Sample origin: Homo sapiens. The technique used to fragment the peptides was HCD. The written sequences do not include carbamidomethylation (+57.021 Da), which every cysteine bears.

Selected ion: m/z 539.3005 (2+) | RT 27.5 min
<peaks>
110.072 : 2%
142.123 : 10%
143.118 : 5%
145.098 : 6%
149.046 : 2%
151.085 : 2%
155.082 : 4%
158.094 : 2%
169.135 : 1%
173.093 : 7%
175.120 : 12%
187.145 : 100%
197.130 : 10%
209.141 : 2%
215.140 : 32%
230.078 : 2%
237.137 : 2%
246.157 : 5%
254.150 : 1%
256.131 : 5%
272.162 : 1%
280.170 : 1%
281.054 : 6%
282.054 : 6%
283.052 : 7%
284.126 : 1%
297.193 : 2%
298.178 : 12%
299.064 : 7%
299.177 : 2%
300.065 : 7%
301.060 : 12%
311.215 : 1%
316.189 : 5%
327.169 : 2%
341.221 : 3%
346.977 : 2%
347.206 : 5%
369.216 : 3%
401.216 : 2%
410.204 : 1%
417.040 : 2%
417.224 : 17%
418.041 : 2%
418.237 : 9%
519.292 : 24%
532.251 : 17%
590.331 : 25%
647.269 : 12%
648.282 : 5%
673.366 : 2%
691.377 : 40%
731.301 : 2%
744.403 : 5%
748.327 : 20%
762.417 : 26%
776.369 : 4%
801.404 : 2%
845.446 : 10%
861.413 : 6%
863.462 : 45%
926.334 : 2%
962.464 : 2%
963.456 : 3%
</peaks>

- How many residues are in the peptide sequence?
  The peptide has 11 residues.

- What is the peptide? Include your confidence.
  1) TLTATATATAR	99%

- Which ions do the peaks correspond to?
  145.098 [int TA-28], 155.082 [int TA-18], 158.094 [y1-17], 173.093 [int TA], 175.120 [y1], 187.145 [a2], 197.130 [b2-18], 215.140 [b2], 246.157 [y2], 298.178 [b3-18], 316.189 [b3], 347.206 [y3], 369.216 [b4-18], 401.216 [y4-17], 519.292 [y5], 590.331 [y6], 673.366 [y7-18], 691.377 [y7], 744.403 [y8-18], 762.417 [y8], 845.446 [y9-18], 863.462 [y9]

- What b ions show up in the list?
  b2 and b3.

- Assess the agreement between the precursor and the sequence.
  theoretical_mz=539.2986; error=+3.6 ppm.